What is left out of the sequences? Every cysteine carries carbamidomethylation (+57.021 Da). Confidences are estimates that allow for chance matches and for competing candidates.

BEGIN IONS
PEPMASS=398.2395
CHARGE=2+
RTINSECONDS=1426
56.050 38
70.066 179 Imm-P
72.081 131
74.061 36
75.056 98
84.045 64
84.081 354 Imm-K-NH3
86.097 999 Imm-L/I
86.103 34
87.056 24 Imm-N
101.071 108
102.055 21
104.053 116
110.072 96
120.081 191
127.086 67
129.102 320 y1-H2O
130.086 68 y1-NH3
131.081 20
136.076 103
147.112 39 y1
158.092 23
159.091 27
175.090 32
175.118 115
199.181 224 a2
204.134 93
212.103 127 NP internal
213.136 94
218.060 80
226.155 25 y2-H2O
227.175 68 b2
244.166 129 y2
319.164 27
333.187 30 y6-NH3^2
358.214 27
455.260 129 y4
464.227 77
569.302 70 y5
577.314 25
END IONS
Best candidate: LLNPNPK, near certain
Calculated mass: 794.4650 Da; Precursor mass error: -0.7 ppm; Intensity explained: 62%; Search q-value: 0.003

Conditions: Taxon: Dreissena polymorpha. Proteolytic enzyme: trypsin. Data acquired on Q Exactive HF.